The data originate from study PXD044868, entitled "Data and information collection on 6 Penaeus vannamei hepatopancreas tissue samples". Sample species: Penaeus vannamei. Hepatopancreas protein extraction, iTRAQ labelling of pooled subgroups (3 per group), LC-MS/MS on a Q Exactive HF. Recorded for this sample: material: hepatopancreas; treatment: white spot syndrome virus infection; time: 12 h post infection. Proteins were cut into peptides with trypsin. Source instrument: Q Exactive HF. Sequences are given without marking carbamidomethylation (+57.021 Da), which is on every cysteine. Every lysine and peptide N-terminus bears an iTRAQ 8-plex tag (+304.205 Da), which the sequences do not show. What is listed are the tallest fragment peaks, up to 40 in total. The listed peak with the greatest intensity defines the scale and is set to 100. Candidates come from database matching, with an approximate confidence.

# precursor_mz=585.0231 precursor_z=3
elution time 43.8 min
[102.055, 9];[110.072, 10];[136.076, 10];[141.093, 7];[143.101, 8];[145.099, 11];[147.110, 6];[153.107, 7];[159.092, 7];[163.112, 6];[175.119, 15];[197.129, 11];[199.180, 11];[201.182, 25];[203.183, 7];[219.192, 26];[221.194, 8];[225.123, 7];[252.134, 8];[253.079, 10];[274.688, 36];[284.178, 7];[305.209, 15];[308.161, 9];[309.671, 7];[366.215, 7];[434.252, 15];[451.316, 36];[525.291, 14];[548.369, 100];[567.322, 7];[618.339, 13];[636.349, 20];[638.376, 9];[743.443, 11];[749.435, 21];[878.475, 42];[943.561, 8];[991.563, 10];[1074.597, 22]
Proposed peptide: ETTLELTLPK
Certainty: confident
Other contenders: n/a
Molecular formula: C65[13C]14H137N17[15N]2O24
Monoisotopic mass: 1752.0494 Da
Precursor error: -1.1 ppm
Matched intensity: 55%
Bonds covered: 7 of 9
From protein: NudC domain-containing protein 1 (C7M84_019806, A0A3R7LYA0)
Location: 350-359
Taxon: Penaeus vannamei
Labelled peaks: imm E (102.055) | y2++ (274.688) | intact tag (305.209) | b1 (434.252) | y1 (451.316) | y2 (548.369) | b3-H2O (618.339) | b3 (636.349) | b4 (749.435) | b5 (878.475) | b6 (991.563) | b7-H2O (1074.597)